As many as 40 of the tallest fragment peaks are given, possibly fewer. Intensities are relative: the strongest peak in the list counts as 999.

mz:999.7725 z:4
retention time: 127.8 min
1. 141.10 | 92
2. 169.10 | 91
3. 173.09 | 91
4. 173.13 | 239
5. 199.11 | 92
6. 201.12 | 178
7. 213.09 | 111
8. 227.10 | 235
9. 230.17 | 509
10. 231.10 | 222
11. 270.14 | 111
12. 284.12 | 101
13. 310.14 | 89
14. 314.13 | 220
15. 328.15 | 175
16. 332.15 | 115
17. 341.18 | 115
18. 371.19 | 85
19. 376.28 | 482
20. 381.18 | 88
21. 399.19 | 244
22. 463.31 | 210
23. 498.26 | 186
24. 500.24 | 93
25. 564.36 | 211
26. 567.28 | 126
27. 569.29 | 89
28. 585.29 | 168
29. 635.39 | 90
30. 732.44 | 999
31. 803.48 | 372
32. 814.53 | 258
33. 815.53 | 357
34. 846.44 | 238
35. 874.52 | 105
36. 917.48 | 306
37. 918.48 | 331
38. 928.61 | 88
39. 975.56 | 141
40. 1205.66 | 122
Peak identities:
376.28  y1
463.31  y2
564.36  y3
635.39  y4
732.44  y5
803.48  y6
874.52  y7
975.56  y8
1205.66  y10
201.12  b2
585.29  b6-H2O
173.13  a2
141.10  int(AP-CO)
169.10  int(AP)
173.09  int(TA)
199.11  int(PE-CO)
213.09  int(TE-H2O)
227.10  int(PE)
231.10  int(TE)
270.14  int(PAT)
310.14  int(PET-H2O)
314.13  int(TET-H2O)
328.15  int(PET)
332.15  int(TET)
341.18  int(TAAP)
399.19  int(PETA)
498.26  int(PETAV)
569.29  int(PETAVA)
230.17  intact tag
Assignment: TVTETAVATSVTETSVATSVPETAVATSVTETAAPATSK(+229.16), probability 0.90
Mods: a TMT 6/10/11-plex tag on K39 | Precursor mass error: +2.1 ppm | Cleavages seen: 10 of 38 | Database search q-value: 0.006 | Neutral mass: 3995.061 Da | Residues whose order the peaks leave open: T1-V2, T3-V29, T30-E31

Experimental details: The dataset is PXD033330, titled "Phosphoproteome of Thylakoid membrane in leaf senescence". Material from Arabidopsis thaliana was analysed. The protease here was trypsin. Recorded on Q Exactive.